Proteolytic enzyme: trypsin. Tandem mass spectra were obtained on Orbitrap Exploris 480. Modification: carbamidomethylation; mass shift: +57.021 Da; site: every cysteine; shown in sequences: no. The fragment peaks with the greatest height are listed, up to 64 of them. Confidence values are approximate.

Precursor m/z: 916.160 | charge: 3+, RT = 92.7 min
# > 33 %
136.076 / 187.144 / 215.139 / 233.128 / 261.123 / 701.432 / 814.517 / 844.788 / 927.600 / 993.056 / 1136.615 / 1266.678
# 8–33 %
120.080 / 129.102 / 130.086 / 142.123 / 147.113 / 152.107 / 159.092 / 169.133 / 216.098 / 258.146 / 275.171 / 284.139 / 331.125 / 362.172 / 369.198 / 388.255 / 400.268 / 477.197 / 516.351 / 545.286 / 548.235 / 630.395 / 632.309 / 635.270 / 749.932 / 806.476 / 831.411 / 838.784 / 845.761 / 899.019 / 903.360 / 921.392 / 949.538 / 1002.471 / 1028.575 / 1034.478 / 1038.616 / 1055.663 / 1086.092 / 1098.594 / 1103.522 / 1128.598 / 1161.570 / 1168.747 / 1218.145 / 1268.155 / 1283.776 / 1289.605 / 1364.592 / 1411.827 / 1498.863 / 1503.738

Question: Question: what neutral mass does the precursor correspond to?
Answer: With 1.00728 as the proton mass, (m/z − 1.00728) × 3 = 2745.458 Da.

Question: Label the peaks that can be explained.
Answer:
129.102,y_1-H2O
130.086,y_1-NH3
136.076,Y immonium
147.113,y_1
187.144,a_2
215.139,b_2
216.098,int SQ
233.128,int PY-CO
258.146,y_2-NH3
261.123,int PY
275.171,y_2
331.125,int SQD
362.172,int TPY
388.255,y_3
477.197,int PYTD
516.351,y_4
548.235,int PYTDA
630.395,y_5
635.270,int PYTDAS
701.432,y_6
749.932,y_13^2
806.476,y_14^2
814.517,y_7
844.788,y_23^3
899.019,y_16^2
927.600,y_8
949.538,y_17^2
993.056,y_18^2
1028.575,y_19^2
1055.663,y_9
1086.092,y_20^2
1136.615,y_21^2
1168.747,y_10
1218.145,y_22^2
1266.678,y_23^2
1283.776,y_11
1411.827,y_12
1498.863,y_13

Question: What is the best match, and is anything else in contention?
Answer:
- LTPYTDASTGQLSQDLQLLANKLQK	secure